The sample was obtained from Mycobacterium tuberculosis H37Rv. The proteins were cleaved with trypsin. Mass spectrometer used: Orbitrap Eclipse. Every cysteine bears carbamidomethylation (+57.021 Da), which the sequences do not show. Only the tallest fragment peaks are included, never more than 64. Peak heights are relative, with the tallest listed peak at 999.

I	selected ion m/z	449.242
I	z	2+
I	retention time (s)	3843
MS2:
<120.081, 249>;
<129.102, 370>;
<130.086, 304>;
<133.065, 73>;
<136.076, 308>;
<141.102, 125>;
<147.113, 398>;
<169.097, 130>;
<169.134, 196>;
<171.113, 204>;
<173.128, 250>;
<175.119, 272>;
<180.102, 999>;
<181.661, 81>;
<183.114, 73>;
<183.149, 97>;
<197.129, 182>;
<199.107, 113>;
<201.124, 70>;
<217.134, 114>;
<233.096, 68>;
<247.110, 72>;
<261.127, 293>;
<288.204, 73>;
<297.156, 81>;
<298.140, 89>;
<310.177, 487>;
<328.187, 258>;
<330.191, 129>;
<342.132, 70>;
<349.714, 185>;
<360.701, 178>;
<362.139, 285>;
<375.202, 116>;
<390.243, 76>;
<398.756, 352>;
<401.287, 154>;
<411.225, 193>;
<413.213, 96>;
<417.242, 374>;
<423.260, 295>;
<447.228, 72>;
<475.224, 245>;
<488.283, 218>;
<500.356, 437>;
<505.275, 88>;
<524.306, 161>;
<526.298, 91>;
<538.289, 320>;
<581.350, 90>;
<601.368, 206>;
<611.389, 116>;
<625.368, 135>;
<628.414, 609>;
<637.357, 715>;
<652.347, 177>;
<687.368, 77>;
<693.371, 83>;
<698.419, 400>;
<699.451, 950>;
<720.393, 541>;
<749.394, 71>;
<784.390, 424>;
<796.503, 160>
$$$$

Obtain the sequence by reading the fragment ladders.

At charge 2+, a precursor m/z of 449.242 gives a neutral mass of 896.469 Da.

y series | from C-terminus | start H2O + H+ (19.018):
y1 147.113: +128.095 = K
y2 310.177: +163.064 = Y
y3 423.260: +113.083 = L/I
y4 538.289: +115.029 = D
y5 637.357: +99.068 = V
y6 784.390: +147.033 = M(+15.99)
Step from the last y ion to MH+: 113.09 = L/I

We read the b series from the N-terminus, starting from a proton (1.007):
b2 261.127: +260.120 = a mass that would fit L/I + M(+15.99), or P + Y
b4 475.224: +214.097 = a mass that would fit D + V
From the final b ion to the whole peptide (MH+ minus water): 404.24 = residues not identified by this step

Match: LM(+15.99)VDLYK, calculated mass 896.468 Da. These steps cannot tell L from I.

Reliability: almost certain, 99%
Identified fragments:
637.357,y5
720.393,y6-CH4SO
310.177,y2
784.390,y6
147.113,y1
417.242,parent-CH4SO^2
129.102,y1-H2O
538.289,y4
136.076,Y immonium
130.086,y1-NH3
423.260,y3
261.127,b2
362.139,int. M(+15.99)VD
328.187,int. VDL
475.224,b4
411.225,b4-CH4SO
197.129,b2-CH4SO
524.306,b5-CH4SO
687.368,b6-CH4SO
447.228,a4
Likely also present: TPAQVLLR [z=2] - y1 175.119, b2 199.107, y2 288.204, y3 401.287, y4 500.356, y5 628.414, y6 699.451, y7 796.503